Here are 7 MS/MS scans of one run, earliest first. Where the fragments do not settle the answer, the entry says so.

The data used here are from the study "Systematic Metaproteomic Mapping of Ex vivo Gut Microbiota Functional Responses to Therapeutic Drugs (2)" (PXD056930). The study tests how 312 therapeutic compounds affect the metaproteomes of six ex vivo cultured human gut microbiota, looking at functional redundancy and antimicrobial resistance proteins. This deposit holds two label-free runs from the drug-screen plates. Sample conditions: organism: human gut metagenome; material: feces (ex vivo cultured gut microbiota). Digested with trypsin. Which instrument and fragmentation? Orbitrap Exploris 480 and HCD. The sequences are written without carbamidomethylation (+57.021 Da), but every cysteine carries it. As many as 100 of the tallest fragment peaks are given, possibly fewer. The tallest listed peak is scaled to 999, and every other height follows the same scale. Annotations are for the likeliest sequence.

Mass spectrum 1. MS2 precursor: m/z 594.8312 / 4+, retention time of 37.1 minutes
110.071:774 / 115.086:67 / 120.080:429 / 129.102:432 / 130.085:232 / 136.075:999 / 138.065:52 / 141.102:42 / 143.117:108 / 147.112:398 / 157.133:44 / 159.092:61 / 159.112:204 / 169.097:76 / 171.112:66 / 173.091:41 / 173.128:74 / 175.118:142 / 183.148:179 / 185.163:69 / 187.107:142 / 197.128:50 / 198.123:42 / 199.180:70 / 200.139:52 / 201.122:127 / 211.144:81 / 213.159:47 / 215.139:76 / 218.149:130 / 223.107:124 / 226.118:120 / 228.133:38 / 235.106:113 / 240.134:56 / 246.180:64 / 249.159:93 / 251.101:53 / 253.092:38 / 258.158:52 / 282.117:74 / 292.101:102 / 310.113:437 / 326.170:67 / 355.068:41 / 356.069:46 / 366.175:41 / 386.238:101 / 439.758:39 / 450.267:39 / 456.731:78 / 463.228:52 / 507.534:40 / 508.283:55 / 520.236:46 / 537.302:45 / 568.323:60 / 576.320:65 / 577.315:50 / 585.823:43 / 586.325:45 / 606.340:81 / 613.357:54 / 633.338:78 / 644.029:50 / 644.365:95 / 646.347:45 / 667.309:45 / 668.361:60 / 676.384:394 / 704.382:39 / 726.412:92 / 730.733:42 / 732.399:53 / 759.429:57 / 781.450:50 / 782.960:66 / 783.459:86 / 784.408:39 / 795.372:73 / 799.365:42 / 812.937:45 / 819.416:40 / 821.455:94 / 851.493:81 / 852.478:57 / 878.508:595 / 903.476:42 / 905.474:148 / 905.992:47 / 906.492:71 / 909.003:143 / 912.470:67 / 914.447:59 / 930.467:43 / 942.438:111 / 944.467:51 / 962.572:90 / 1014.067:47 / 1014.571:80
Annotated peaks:
  147.11 y1 +K
  218.15 y2 +A
  386.24 y4 +PA
  726.41 y14 2+
  782.96 y15 2+ +I
  851.49 y16 2+ +H
  909.00 y17 2+ +D
  606.34 y17 3+
  644.03 y18 3+ +I
  1014.07 y19 2+ +P
  676.38 y19 3+
  507.53 y19 4+
  730.73 y20 3+ +Y
  187.11 b2 +VS
  129.10 y1-H2O
  130.09 y1-NH3
  200.14 y2-H2O
  201.12 y2-NH3
  169.10 b2-H2O
  159.11 a2
  240.13 int. APA
  326.17 int. PID
  366.18 int. IDH
  463.23 int. PIDH
  110.07 immonium H
  136.08 immonium Y
  644.37 y18 3+ isotope
  783.46 y15 2+ isotope
  1014.57 y19 2+ isotope
Assignment: VSYPIDHIQNIVRPISSAPAAK (prob. 85%); or something else (prob. 15%)
Calculated mass: 2375.2961 Da | Error: -0.2 ppm

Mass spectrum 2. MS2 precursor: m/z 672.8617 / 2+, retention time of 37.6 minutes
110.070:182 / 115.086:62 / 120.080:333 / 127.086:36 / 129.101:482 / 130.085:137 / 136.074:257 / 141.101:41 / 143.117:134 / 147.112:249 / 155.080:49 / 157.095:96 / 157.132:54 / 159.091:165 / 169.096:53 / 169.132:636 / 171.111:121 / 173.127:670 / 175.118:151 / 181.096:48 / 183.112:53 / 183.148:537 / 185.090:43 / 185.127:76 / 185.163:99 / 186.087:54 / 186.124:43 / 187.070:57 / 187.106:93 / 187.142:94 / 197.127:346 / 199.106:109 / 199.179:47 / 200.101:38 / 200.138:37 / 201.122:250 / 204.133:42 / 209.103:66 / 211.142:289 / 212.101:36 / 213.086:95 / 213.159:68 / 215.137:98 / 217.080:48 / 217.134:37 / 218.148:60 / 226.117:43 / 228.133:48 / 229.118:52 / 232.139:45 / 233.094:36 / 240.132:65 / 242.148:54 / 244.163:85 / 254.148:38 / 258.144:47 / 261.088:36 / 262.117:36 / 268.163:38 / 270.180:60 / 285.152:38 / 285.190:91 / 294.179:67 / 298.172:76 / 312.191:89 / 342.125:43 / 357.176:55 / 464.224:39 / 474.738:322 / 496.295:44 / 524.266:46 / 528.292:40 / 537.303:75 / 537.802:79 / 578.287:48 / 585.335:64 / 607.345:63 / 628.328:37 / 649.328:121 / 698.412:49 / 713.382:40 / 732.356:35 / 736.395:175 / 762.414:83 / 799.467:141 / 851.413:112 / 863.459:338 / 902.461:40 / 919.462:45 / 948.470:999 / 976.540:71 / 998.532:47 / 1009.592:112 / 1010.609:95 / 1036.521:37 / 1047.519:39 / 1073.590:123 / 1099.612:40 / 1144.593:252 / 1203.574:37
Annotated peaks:
  175.12 y1 +R
  232.14 y2 +G
  607.35 y5 +YVL
  736.40 y6 +E
  851.41 y7 +D
  948.47 y8 +P
  474.74 y8 2+
  524.27 y9 2+ +V
  1144.59 y10 +P
  201.12 b2 +SI
  298.17 b3 +P
  183.11 b2-H2O
  173.13 a2
  270.18 a3
  294.18 int. PVP
  342.13 int. PDE
  136.07 immonium Y
Assignment: SIPVPDEYVLGR (prob. 99%)
Calculated mass: 1343.7085 Da | Error: +0.2 ppm | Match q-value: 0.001

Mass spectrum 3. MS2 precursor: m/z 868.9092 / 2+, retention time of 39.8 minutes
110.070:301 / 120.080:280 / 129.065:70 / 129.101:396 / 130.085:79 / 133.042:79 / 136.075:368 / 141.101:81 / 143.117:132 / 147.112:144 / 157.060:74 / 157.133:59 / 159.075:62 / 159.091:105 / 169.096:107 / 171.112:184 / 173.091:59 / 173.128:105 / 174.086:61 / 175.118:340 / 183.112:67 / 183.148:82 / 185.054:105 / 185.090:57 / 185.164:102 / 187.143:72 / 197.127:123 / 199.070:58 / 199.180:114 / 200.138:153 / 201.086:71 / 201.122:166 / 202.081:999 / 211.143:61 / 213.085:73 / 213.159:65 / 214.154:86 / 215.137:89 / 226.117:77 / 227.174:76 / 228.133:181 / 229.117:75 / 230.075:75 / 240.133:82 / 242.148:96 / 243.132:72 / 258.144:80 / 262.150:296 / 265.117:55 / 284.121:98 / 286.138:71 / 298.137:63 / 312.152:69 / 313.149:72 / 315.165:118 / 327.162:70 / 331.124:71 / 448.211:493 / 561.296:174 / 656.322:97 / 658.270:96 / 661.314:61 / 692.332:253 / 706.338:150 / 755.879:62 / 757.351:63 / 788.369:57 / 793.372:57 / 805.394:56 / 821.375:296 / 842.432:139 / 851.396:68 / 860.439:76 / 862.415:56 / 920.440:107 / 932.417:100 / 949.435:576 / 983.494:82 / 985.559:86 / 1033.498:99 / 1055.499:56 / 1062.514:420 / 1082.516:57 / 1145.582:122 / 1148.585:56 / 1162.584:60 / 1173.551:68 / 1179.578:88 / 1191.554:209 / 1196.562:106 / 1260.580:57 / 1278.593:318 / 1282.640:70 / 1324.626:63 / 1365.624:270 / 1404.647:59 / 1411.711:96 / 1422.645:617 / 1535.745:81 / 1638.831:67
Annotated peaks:
  175.12 y1 +R
  262.15 y2 +S
  448.21 y4 +GE
  561.30 y5 +I
  692.33 y6 +M
  821.38 y7 +E
  949.44 y8 +Q
  1062.51 y9 +I
  1191.55 y10 +E
  1278.59 y11 +S
  1365.62 y12 +S
  1422.65 y13 +G
  202.08 b2 +SN
  315.17 b3 +L
  788.37 b8
  932.42 y8-NH3
  1173.55 y10-H2O
  1260.58 y11-H2O
  1404.65 y13-H2O
  185.05 b2-NH3
  298.14 b3-NH3
  658.27 b7-NH3
  174.09 a2
  143.12 int. LG-CO
  171.11 int. LG
  200.14 int. NL-CO
  214.15 int. IQ-CO
  215.14 int. EI-CO
  228.13 int. NL
  240.13 int. LGS-H2O
  242.15 int. IQ
  243.13 int. EI
  258.14 int. LGS
Assignment: SNLGSSEIQEMIGESR (prob. 99%)
Calculated mass: 1735.8047 Da | Error: -0.5 ppm | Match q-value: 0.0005

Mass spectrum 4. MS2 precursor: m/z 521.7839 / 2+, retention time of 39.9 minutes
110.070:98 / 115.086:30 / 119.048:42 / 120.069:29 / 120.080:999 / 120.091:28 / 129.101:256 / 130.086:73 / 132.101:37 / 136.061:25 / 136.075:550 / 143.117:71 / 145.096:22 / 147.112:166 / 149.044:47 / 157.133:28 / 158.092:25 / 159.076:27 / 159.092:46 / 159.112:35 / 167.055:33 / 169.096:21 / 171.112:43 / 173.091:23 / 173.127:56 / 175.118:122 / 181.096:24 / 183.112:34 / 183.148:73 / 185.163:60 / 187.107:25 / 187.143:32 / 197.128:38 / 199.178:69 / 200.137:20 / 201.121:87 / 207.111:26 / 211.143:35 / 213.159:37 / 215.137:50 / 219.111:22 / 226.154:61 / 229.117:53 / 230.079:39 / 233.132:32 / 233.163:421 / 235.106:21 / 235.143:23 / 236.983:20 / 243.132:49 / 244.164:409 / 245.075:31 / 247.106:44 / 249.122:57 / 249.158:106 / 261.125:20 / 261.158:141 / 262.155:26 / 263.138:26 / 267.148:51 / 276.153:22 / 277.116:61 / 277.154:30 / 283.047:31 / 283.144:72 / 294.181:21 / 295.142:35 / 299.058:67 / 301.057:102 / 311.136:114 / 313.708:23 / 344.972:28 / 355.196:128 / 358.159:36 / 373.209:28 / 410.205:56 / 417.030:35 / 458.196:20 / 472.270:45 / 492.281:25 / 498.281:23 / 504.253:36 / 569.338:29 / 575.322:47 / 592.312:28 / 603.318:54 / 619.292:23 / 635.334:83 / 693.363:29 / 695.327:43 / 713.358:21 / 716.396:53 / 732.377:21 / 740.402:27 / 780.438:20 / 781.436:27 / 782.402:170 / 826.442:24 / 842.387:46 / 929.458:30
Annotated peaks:
  147.11 y1 +K
  244.16 y2 +P
  373.21 y3 +E
  472.27 y4 +V
  635.33 y5 +Y
  782.40 y6 +F
  261.16 b2 +LF
  129.10 y1-H2O
  130.09 y1-NH3
  226.15 y2-H2O
  355.20 y3-H2O
  233.16 a2
  201.12 int. VE-CO
  229.12 int. VE
  235.14 int. YV-CO
  263.14 int. YV
  267.15 int. FF-CO
  283.14 int. FY-CO
  295.14 int. FF
  311.14 int. FY
  410.21 int. FYV
  120.08 immonium F
  136.08 immonium Y
Assignment: LFFYVEPK (prob. 99%)
Calculated mass: 1041.5535 Da | Error: -0.3 ppm | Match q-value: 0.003

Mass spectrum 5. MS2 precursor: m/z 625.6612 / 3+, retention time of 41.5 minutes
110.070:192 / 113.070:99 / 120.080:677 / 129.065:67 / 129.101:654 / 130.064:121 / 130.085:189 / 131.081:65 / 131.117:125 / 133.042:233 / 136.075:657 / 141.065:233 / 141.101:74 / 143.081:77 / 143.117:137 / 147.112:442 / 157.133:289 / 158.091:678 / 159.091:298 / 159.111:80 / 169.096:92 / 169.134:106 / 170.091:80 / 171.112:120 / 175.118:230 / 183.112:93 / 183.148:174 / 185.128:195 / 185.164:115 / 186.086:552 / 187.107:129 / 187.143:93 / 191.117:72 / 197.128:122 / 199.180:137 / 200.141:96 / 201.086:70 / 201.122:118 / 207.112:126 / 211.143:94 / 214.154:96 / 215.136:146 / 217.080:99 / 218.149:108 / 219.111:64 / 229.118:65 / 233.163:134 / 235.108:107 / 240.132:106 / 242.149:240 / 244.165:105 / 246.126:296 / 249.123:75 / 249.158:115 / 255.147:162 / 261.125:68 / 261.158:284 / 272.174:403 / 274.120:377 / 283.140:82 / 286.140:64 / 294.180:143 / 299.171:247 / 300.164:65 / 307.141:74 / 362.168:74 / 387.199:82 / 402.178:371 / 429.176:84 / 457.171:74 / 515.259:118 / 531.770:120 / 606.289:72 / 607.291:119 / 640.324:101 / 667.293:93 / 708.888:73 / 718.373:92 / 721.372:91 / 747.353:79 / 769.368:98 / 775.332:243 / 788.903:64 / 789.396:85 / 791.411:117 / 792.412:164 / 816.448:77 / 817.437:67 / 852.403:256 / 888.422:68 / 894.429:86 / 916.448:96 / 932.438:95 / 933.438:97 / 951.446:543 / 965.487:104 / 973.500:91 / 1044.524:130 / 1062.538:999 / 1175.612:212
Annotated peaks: nothing assigned
Assignment: no peptide assigned

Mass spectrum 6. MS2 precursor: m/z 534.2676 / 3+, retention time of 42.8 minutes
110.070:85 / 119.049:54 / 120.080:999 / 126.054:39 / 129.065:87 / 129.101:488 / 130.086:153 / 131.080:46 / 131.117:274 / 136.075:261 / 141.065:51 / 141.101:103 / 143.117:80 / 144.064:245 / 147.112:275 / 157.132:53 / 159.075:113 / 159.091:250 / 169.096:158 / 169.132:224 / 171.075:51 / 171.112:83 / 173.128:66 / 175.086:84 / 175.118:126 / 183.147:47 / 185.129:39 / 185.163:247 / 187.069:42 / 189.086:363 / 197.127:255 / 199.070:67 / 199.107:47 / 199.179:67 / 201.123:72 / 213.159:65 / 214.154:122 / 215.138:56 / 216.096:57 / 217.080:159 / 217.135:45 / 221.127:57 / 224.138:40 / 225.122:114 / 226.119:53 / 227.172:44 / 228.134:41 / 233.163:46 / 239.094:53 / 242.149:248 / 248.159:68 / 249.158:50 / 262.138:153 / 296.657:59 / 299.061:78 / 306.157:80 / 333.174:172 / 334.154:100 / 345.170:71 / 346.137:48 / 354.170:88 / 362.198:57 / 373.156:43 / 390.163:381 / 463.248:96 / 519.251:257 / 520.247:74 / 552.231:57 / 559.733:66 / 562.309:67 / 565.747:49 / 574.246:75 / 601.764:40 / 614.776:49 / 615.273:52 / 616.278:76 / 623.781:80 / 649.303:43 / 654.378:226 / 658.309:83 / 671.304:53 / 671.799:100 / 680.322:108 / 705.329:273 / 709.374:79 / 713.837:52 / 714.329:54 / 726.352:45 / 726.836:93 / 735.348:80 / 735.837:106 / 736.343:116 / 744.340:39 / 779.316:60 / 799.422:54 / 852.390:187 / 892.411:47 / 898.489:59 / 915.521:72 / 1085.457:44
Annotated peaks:
  147.11 y1 +K
  248.16 y2 +T
  362.20 y3 +N
  463.25 y4 +T
  562.31 y5 +V
  709.37 y6 +F
  574.25 y10 2+
  623.78 y11 2+ +V
  680.32 y12 2+ +L
  744.34 y13 2+ +Q
  242.15 b2 +IQ
  779.32 b7
  892.41 b8 +L
  129.10 y1-H2O
  130.09 y1-NH3
  345.17 y3-NH3
  614.78 y11-H2O 2+
  615.27 y11-NH3 2+
  671.80 y12-NH3 2+
  735.35 y13-H2O 2+
  735.84 y13-NH3 2+
  224.14 b2-H2O
  225.12 b2-NH3
  214.15 a2
  120.08 immonium F
  736.34 y13-NH3 2+ isotope
Assignment: IQLVGDDLFVTNTK + a calcium ion in place of two protons (+37.947 Da) (site open) (prob. 90%)

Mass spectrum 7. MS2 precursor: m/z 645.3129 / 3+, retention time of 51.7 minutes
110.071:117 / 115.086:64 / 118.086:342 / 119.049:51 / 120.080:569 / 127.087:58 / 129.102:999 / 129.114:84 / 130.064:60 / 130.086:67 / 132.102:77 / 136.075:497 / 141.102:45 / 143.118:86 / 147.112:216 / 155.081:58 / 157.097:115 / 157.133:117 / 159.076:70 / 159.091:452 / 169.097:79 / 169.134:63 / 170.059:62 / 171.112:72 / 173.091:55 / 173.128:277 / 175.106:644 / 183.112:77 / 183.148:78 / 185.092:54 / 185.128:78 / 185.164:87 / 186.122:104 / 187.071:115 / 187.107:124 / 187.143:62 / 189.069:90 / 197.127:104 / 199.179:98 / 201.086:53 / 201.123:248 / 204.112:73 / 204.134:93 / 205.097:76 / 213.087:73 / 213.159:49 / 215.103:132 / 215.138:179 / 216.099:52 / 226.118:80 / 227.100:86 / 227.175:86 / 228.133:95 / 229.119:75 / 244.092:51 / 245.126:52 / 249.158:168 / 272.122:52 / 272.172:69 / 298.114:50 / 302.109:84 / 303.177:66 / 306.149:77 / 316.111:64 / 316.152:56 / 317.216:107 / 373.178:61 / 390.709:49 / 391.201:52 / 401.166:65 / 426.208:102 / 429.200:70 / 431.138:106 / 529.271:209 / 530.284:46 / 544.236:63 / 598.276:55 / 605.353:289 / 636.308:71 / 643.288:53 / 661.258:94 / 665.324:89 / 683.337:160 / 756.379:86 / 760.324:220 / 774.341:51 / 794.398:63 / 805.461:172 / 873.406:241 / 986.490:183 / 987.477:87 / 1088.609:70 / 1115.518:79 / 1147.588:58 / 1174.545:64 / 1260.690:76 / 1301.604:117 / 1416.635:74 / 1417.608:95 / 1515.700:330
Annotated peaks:
  118.09 y1 +V
  175.11 y2 +G
  306.15 y3 +M
  215.10 b2 +VD
  272.12 b3 +G
  401.17 b4 +E
  643.29 b6 +EL
  756.38 b7 +L
  986.49 b9 +VM
  636.31 b11 2+ +RE
  1515.70 b13 +ED
  157.10 y2-H2O
  774.34 y7-H2O
  187.11 a2
  129.11 immonium R
Assignment: VDGEELLVMREEDIMGV (prob. 99%)
Calculated mass: 1932.9173 Da | Error: -0.2 ppm | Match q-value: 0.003